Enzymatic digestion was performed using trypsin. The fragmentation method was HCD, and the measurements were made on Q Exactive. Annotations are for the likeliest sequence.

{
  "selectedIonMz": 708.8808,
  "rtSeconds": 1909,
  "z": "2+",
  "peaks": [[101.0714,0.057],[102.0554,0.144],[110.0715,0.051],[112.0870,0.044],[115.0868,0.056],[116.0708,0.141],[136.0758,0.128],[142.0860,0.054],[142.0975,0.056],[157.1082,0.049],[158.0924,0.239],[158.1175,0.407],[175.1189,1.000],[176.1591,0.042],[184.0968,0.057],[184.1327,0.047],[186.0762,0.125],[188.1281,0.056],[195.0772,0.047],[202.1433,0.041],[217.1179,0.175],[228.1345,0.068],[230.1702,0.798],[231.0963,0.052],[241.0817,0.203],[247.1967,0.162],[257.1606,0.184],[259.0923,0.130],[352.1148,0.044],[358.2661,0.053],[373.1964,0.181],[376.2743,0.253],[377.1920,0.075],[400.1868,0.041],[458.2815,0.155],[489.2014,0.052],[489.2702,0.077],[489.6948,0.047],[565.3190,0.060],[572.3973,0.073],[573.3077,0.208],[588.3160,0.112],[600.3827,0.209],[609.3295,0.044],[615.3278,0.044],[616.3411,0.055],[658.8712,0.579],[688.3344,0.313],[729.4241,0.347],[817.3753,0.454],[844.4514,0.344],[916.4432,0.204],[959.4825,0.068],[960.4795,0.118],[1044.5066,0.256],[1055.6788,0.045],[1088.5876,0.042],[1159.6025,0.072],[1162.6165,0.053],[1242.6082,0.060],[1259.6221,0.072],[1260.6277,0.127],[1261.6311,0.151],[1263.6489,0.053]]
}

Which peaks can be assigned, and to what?
y1 +R (175.12), y5 (600.38), y6 +E (729.42), y7 +D (844.45), y8 +D (959.48), b1 +[+229.1629]-K[+100.0160] (458.28), b2 +D (573.31), b3 +D (688.33), b4 +E (817.38), b5 +V (916.44), b6 +Q (1044.51), y1-H2O (157.11), y1-NH3 (158.09), y2-NH3 (257.16), b4-H2O²⁺ (400.19), int(VQ) (228.13), Q immonium (101.07), E immonium (102.06), R-NH3 immonium (112.09), tag ion (230.17)

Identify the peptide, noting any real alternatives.
1. [+229.1629]-K[+100.0160]DDEVQVVR	0.90

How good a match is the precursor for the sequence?
Error +0.8 ppm vs. calculated m/z 708.8802.

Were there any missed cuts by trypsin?
The peptide contains none.

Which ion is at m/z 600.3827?
m/z 600.3827 is identified as y5, representing the last 5 residues (VQVVR), charge 1+.

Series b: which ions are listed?
b1, b2, b3, b4, b5 and b6.